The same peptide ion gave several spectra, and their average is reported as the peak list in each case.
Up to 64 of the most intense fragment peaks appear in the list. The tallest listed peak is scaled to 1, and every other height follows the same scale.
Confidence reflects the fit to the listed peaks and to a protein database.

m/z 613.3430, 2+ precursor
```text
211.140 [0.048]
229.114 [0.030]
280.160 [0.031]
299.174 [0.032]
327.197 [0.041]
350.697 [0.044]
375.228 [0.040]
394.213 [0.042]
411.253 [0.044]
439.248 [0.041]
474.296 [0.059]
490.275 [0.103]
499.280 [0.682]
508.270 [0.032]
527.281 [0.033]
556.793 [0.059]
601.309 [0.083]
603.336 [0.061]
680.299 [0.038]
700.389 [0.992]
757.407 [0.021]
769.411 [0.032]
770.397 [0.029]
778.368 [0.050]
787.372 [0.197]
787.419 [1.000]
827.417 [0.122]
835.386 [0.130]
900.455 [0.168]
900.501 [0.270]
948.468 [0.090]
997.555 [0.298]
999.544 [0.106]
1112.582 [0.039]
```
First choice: LDPLSPEVISR (confidence 99%)
Modified residues: none | Molecular formula: C54H92N14O18 | Calculated monoisotopic mass: 1224.6714 Da | Matched intensity: 78% | Cleavages seen: 8 of 10 | Residues the ladder does not order: I9-R11
Labelled peaks: 211.14 = internal-PL; 229.11 = b2; 350.70 = y6 2+; 375.23 = y3; 394.21 = y7 2+; 411.25 = a4; 439.25 = b4; 474.30 = y4; 490.28 = y9-H2O 2+; 499.28 = y9 2+; 508.27 = b5-H2O; 556.79 = y10 2+; 603.34 = y5; 700.39 = y6; 769.41 = y7-H2O; 770.40 = y7-NH3; 787.42 = y7; 900.50 = y8; 997.56 = y9; 1112.58 = y10

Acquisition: organism=Zea mays. Fragmentation was done with CID.